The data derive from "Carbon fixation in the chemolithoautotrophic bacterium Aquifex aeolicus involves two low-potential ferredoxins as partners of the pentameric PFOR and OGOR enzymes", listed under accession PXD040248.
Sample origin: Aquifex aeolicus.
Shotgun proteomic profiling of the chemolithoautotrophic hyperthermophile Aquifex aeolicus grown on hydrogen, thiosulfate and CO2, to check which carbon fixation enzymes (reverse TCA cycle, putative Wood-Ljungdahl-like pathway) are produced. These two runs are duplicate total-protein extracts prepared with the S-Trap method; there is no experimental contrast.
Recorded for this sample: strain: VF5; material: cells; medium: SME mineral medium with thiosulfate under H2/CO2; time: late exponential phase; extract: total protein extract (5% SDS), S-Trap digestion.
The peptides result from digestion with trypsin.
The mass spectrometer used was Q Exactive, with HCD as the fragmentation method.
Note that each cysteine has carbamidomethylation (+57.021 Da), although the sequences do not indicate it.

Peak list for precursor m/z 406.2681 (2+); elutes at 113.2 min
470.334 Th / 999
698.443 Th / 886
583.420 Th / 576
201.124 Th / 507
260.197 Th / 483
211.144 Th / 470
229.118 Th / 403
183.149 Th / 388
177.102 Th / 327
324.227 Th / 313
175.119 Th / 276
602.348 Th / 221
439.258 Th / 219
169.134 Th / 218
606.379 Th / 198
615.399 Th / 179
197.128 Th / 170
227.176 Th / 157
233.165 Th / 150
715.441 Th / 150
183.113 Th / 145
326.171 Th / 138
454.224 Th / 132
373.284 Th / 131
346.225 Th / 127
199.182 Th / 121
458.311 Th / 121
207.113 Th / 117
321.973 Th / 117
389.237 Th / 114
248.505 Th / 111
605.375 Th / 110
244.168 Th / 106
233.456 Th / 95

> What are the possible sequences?
LDLPLLK 99%

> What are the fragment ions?
260.197 [y2 +LK], 373.284 [y3 +L], 470.334 [y4 +P], 583.420 [y5 +L], 698.443 [y6 +D], 229.118 [b2 +LD], 439.258 [b4 +LP], 201.124 [a2], 183.149 [int. LP-CO], 199.182 [int. LL-CO], 211.144 [int. LP], 227.176 [int. LL], 324.227 [int. LPL], 326.171 [int. DLP]